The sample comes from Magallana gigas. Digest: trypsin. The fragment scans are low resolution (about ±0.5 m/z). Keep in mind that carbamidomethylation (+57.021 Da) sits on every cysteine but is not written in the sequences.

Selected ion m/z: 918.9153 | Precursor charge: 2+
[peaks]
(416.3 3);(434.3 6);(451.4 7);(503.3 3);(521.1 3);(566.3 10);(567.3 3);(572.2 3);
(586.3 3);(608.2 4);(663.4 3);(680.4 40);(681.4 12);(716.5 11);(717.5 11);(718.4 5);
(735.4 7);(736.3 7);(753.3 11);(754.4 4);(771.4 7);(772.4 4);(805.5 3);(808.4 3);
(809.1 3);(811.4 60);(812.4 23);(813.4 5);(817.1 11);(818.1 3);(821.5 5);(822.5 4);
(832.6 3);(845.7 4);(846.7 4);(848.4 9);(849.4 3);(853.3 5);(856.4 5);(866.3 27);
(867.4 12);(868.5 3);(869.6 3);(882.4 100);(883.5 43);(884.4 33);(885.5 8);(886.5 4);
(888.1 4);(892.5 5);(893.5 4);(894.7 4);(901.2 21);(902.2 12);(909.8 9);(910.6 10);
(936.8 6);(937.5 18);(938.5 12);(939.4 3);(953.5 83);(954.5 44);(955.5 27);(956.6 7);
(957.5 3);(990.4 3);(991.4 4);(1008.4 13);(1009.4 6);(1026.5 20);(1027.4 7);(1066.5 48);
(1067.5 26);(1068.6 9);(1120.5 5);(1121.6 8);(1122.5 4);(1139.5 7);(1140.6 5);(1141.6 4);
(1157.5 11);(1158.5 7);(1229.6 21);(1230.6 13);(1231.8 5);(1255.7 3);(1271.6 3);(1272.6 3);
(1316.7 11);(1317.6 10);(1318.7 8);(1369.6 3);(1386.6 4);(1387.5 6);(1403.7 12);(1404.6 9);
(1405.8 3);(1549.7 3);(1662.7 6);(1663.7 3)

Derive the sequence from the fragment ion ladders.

The neutral mass calculated from the precursor m/z 918.9153 and charge 2+ is 1835.816 Da.

Stepping through the y ions from the C-terminus, beginning from water plus a proton (19.018):
y ion 451.4: +432.4 = an open gap
y ion 566.3: +114.9 = D
y ion 680.4: +114.1 = N
y ion 811.4: +131.0 = M
y ion 882.4: +71.0 = A
y ion 953.5: +71.1 = A
y ion 1066.5: +113.0 = L/I
y ion 1229.6: +163.1 = Y
y ion 1316.7: +87.1 = S
y ion 1403.7: +87.0 = S
The last y ion falls 433.1 short of MH+, which corresponds to an open gap

Reading from the N-terminal end, the b series starts at a proton (1.007):
b ion 608.2: +607.2 = an open gap
b ion 771.4: +163.2 = Y
b ion 955.5: +184.1 = maybe A + L/I, or P + S; order not shown
b ion 1026.5: +71.0 = A
b ion 1157.5: +131.0 = M
b ion 1271.6: +114.1 = N
b ion 1549.7: +278.1 = maybe D + Y, or F + M, or M + M(+15.99); order not shown
b ion 1662.7: +113.0 = L/I
Beyond the last b ion, up to the whole peptide (MH+, less water): 156.1 = R

From b 1549.7, y 451.4 and the neutral mass: 163.3 = Y

Putting the steps together: {433.1}SSYLAAMNDYLR. This is not a full sequence. Mass does not tell L from I, so L stands for either.

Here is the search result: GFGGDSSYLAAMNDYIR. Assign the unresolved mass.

GFGGD accounts for the 433.1 gap (calc. 433.160).
The whole peptide comes to 1835.815 Da, against 1835.816 measured.

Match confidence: firm, 99%
Identified fragments:
* 882.4 = y7
* 953.5 = y8
* 811.4 = y6
* 1066.5 = y9
* 954.5 = y8+i
* 883.5 = y7+i
* 680.4 = y5
* 955.5 = b10
* 866.3 = b9-H2O
* 1067.5 = y9+i
* 812.4 = y6+i
* 1229.6 = y10
* 1026.5 = b11
* 937.5 = b10-H2O
* 1008.4 = b11-H2O
* 1230.6 = y10+i
* 681.4 = y5+i
* 1403.7 = y12
* 867.4 = b9-H2O+i
* 938.5 = b10-H2O+i
* 817.1 = y15^2
* 753.3 = b8-H2O
* 1316.7 = y11
* 1157.5 = b12
* 1317.6 = y11+i
* 566.3 = y4
* 1404.6 = y12+i
* 909.8 = p-H2O^2
* 1139.5 = b12-H2O
* 771.4 = b8
* 1158.5 = b12+i
* 956.6 = b10+i
* 1027.4 = b11+i
* 451.4 = y3
* 1662.7 = b16
* 1009.4 = b11-H2O+i
* 1140.6 = b12-H2O+i
* 856.4 = a9
* 608.2 = b7
* 754.4 = b8-H2O+i
* 772.4 = b8+i
* 567.3 = y4+i
* 1663.7 = b16+i
* 1271.6 = b13
* 1272.6 = b13+i
* 503.3 = b6-H2O
* 1549.7 = b15
* 416.3 = b5-H2O
* 1369.6 = b14-NH3
* 663.4 = y5-NH3